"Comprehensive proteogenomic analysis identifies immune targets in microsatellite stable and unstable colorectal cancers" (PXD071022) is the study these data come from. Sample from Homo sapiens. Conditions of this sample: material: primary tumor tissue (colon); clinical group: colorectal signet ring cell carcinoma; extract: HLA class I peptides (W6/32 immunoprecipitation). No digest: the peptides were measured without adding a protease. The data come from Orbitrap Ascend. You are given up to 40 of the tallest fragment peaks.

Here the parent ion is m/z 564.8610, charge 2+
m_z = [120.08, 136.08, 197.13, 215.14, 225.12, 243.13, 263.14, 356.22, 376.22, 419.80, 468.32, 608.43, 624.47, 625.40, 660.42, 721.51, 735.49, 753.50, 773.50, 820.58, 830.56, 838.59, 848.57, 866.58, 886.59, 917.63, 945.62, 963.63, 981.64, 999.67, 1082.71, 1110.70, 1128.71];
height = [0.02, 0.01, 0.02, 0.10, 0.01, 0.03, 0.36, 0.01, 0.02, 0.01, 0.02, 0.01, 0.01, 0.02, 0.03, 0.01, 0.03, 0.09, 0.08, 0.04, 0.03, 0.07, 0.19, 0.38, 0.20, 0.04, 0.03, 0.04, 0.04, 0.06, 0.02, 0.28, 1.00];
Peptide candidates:
- ELLIRKLPF - 0.99
Modified residues: none
Elemental formula: C55H93N13O12
Precursor mass error: +0.7 ppm
Observed mass: 1127.707 Da
Identified fragments:
mz,ion
120.08,imm F
215.14,a2
225.12,b2-H2O
243.13,b2
263.14,y2
356.22,b3
376.22,y3
625.40,b5
660.42,y5
735.49,b6-H2O
753.50,b6
773.50,y6
838.59,a7
848.57,b7-H2O
866.58,b7
886.59,y7
945.62,b8-H2O
963.63,b8
999.67,y8
1128.71,parent